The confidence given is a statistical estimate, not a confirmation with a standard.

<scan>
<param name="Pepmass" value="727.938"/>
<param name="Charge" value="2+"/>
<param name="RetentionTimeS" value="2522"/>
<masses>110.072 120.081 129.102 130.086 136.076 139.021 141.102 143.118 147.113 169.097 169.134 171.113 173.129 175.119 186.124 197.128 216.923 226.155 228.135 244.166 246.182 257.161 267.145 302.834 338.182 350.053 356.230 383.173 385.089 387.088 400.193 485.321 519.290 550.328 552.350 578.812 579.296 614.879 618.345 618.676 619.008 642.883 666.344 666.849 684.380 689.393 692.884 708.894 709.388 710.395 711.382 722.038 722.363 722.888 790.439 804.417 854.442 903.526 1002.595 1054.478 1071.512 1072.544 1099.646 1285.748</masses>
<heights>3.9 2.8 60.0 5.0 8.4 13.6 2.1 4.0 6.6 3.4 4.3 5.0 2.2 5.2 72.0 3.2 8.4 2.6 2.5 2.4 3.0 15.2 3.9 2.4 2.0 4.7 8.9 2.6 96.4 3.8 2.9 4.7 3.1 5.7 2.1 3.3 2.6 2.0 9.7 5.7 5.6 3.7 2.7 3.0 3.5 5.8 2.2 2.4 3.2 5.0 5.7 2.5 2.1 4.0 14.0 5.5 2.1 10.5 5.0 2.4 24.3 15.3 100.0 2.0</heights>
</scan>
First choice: VAGKPVLTAVSGVTR
Reliability: very high
Mods: none | Elemental formula: C64H115N19O19 | Backbone bonds with an ion: 9 of 14 | From protein: Zinc finger CCCH domain-containing protein 11A (Zc3h11a, Q6NZF1) | Position in protein: 574-588 | Protein's organism: Mus musculus | Residues whose order the peaks leave open: V1-A2, A9-V10, S11-T14
Fragment ions: a2 143.118, b2 171.113, y1 175.119, b3 228.135, internal AGK 257.161, b4 356.230, y5 519.290, y11++ 550.328, b6 552.350, y13++ 642.883, y7 689.393, y8 790.439, y9 903.526, y10 1002.595, y11 1099.646

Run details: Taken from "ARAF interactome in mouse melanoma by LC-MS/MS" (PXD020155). The specimen is from Mus musculus. NP40 lysis; anti-ARAF immunoprecipitation with protein-A magnetic beads; on-bead trypsin/LysC digestion; C18 StageTip desalting; nanoLC on a 50 cm C18 column; Q Exactive HF-X, data-dependent top-20 HCD, label-free. enzyme=trypsin. Precursors were fragmented using HCD; instrument: Q Exactive HF-X.